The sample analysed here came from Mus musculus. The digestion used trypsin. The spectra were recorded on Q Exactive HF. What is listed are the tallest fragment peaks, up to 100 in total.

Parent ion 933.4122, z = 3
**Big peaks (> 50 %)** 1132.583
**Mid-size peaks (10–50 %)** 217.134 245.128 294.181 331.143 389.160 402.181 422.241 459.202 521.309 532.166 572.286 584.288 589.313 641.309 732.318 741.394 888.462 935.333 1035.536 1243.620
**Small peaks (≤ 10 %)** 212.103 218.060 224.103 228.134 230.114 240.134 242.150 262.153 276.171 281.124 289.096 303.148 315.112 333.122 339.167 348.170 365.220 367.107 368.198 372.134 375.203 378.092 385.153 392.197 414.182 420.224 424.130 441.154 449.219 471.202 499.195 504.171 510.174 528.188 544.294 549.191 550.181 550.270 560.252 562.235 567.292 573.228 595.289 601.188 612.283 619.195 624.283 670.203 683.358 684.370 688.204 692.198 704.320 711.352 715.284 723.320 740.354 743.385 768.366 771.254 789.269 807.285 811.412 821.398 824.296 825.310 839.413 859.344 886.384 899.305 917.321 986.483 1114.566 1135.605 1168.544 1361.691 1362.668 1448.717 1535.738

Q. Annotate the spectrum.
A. 1132.583 [y_10]; 459.202 [b_3]; 572.286 [b_4]; 888.462 [y_8]; 732.318 [b_5]; 741.394 [y_7]; 422.241 [y_4]; 331.143 [b_2]; 521.309 [y_5]; 1243.620 [y_11-NH3]; 217.134 [internal PF-CO]; 1035.536 [y_9]; 402.181 [internal C[Carbamidomethyl]QL]; 294.181 [y_2]; 532.166 [internal PGC[Carbamidomethyl]GC[Carbamidomethyl]]; 245.128 [internal PF]; 612.283 [internal PFFGY]; 315.112 [internal C[Carbamidomethyl]PG]; 684.370 [y_6]; 711.352 [internal PFFGYV]; 704.320 [a_5]; 289.096 [internal C[Carbamidomethyl]Q]; 303.148 [a_2]; 886.384 [b_7]; 449.219 [internal PFFG]; 619.195 [internal PGC[Carbamidomethyl]GC[Carbamidomethyl]S]; 544.294 [a_4]; 715.284 [b_5-NH3]; 372.134 [internal PGC[Carbamidomethyl]G]; 392.197 [internal PFF]; 218.060 [internal GC[Carbamidomethyl]]; 375.203 [internal VGAF]; 365.220 [y_3]; 228.134 [internal VGA]; 230.114 [internal TQ]; 1361.691 [y_12]; 242.150 [internal QL]; 378.092 [internal C[Carbamidomethyl]GC[Carbamidomethyl]]; 1448.717 [y_13]; 276.171 [y_2-H2O]; 212.103 [internal TQ-H2O]

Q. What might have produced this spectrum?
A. [Carbamidomethyl]-LC[Carbamidomethyl]QLC[Carbamidomethyl]PGC[Carbamidomethyl]GC[Carbamidomethyl]SSTQPFFGYVGAFK
How sure: good, 90%
Other contenders: -